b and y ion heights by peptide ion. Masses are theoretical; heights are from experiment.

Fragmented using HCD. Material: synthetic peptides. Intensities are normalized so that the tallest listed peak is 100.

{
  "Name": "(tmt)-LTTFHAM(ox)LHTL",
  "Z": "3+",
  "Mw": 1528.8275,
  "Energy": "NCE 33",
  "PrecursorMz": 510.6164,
  "mass_to_charge": [132.102, 233.150, 343.254, 370.208, 415.242, 419.716, 444.302, 450.761, 524.278, 545.350, 580.820, 630.328, 649.350, 692.418, 699.874, 701.365, 829.477, 900.514, 1160.634],
  "relInt": [11, 52, 7, 10, 54, 9, 11, 46, 83, 66, 42, 5, 19, 100, 5, 17, 6, 4, 3],
  "annotation": ["y1", "y2", "b1", "y3", "b5++", "y7++", "b2", "b6++", "b7++", "b3", "b8++", "y5", "b9++", "b4", "b10++", "y6", "b5", "b6", "b8"]
}

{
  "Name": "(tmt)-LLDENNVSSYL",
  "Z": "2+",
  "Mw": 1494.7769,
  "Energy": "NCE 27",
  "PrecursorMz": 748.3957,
  "mass_to_charge": [132.102, 295.165, 382.197, 469.229, 568.298, 571.365, 700.408, 814.451, 928.494, 1027.562, 1114.594, 1201.626],
  "relInt": [4, 78, 7, 10, 6, 10, 11, 25, 100, 79, 41, 48],
  "annotation": ["y1", "y2", "y3", "y4", "y5", "b3", "b4", "b5", "b6", "b7", "b8", "b9"]
}

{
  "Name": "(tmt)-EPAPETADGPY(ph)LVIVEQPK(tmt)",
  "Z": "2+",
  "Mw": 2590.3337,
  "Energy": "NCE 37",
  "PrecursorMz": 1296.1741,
  "mass_to_charge": [359.213, 376.276, 456.266, 473.328, 527.303, 601.387, 730.430, 753.398, 829.498, 854.446, 925.483, 942.582, 1040.510, 1097.531, 1551.839, 1649.766],
  "relInt": [53, 26, 14, 100, 36, 15, 18, 14, 22, 9, 9, 14, 44, 11, 11, 4],
  "annotation": ["b1", "y1", "b2", "y2", "b3", "y3", "y4", "b5", "y5", "b6", "b7", "y6", "b8", "b9", "y11", "b13"]
}

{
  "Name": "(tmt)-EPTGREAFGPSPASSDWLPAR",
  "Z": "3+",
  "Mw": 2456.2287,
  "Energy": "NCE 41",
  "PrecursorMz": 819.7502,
  "mass_to_charge": [172.108, 175.119, 246.156, 343.209, 359.213, 385.722, 450.243, 456.293, 485.761, 550.280, 557.313, 559.296, 587.806, 614.335, 636.333, 642.372, 679.849, 757.399, 763.894, 770.436, 807.410, 844.431, 850.926, 908.439, 922.458, 931.463, 970.516, 1001.492, 1002.500, 1050.019, 1099.553, 1174.605, 1186.585, 1283.638, 1340.659, 1358.690, 1487.728, 1558.765],
  "relInt": [2, 54, 3, 48, 66, 10, 7, 13, 3, 3, 7, 4, 10, 7, 4, 100, 16, 6, 6, 2, 3, 6, 4, 49, 2, 11, 2, 6, 11, 12, 23, 3, 5, 7, 8, 2, 3, 2],
  "annotation": ["y3++", "y1", "y2", "y3", "b1", "b5++", "b6++", "y4", "b7++", "y10++", "b3", "b8++", "b9++", "b4", "b10++", "y5", "b11++", "y6", "b13++", "b5", "b14++", "y7", "b15++", "b16++", "y17++", "y8", "b7", "y19++", "y9", "y20++", "y10", "b9", "y11", "y12", "y13", "b11", "y14", "y15"]
}

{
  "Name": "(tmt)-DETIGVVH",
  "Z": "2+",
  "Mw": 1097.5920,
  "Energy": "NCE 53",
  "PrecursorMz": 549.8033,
  "mass_to_charge": [156.077, 255.145, 345.197, 474.240, 575.287, 688.371, 745.393],
  "relInt": [100, 4, 37, 56, 58, 10, 13],
  "annotation": ["y1", "y2", "b1", "b2", "b3", "b4", "b5"]
}